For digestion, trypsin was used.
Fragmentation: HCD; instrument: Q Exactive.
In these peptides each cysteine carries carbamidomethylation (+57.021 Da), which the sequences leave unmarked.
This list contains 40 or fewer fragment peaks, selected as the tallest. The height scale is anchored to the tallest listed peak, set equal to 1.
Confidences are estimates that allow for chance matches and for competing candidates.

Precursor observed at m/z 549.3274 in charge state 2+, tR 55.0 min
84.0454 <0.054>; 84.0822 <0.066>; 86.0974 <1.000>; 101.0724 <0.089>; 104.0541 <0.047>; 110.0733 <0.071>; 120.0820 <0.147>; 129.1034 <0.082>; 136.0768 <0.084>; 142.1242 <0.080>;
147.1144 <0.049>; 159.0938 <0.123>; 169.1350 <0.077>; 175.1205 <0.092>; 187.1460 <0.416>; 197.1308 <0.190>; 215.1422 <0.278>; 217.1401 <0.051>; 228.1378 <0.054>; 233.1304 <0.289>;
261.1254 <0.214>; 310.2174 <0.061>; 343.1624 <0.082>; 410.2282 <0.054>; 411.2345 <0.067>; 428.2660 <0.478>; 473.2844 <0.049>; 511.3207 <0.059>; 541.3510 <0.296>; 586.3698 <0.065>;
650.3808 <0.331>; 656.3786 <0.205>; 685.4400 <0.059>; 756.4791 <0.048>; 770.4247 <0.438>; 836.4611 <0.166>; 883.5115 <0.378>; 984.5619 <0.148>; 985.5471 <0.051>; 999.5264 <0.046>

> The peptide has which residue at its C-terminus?
Arginine, R.

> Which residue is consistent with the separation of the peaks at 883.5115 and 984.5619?
The step is 101.0504; threonine (T) has residue mass 101.0477 and matches it.

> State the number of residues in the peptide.
Its length is 10 residues.

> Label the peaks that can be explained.
175.1205 (y1 +R); 428.2660 (y4 +PVG); 541.3510 (y5 +L); 656.3786 (y6 +D); 770.4247 (y7 +N); 883.5115 (y8 +L); 984.5619 (y9 +T); 215.1422 (b2 +IT); 411.2345 (y4-NH3); 197.1308 (b2-H2O); 310.2174 (b3-H2O); 187.1460 (a2); 228.1378 (internal LN); 343.1624 (internal LND); 86.0974 (immonium L/I)

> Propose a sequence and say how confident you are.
{"ITLNDLPVGR": "99%"}

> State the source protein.
Peroxiredoxin-4 (PRDX4, Q13162), residues 214 to 223.